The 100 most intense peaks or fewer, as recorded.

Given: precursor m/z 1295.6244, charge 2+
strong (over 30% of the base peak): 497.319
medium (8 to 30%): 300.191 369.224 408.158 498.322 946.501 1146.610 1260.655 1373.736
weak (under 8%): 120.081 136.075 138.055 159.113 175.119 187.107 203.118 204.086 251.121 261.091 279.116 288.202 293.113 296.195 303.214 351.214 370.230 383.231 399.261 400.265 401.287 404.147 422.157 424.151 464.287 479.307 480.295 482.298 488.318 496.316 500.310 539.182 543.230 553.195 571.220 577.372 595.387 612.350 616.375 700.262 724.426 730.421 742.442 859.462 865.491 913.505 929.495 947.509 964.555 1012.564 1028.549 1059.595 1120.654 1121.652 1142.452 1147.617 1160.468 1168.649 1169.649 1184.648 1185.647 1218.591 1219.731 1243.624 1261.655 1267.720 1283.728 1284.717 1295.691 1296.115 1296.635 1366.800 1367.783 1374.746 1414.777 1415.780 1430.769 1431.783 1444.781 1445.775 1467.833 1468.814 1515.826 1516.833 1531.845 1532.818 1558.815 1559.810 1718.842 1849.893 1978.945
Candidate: FMEYEMDLTFVGVVGM[+15.9949]LDPPRK (favoured, 80%); FMEYEM[+15.9949]DLTFVGVVGMLDPPRK (outside chance, 15%)
The site of the modification is ambiguous.
From protein: Sarcoplasmic/endoplasmic reticulum calcium ATPase 1 (Atp2a1, Q8R429); Organism: Mus musculus; Measured neutral mass: 2589.234 Da
Annotation, assuming the first:
mz,ion
497.319,y4
498.322,y4 isotope
408.158,b3
1184.648,y11
251.121,a2
279.116,b2
1120.654,y11-64
351.214,int(PPR)
480.295,y4-17
1185.647,y11 isotope
929.495,y8
700.262,b5
1121.652,y11-64 isotope
120.081,imm. F
1283.728,y12
571.220,b4
1467.833,y14-64
1430.769,y13
1531.845,y14
1028.549,y9
422.157,int(EYE)
424.151,int(MEY)
1431.783,y13 isotope
479.307,y4-18
539.182,int(YEMD)
612.350,y5
404.147,int(EYE-18)
303.214,y2
136.075,imm. Y
553.195,int(MEYE)
543.230,a4
865.491,y8-64
964.555,y9-64
1142.452,b9-18
1160.468,b9

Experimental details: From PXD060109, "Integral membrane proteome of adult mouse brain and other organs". The sample comes from Mus musculus. Label-free quantitative proteomics of integral membrane fractions from brain and other organs of adult wild-type mice, used to compare the abundance of calcium transport systems (PMCA, NCX, SERCA) across tissues. There is one run per tissue. Conditions of this sample: genotype: wild type; material: skeletal muscle; extract: integral membrane fraction (carbonate-extracted); time: adult. Enzymatic digestion was performed using trypsin.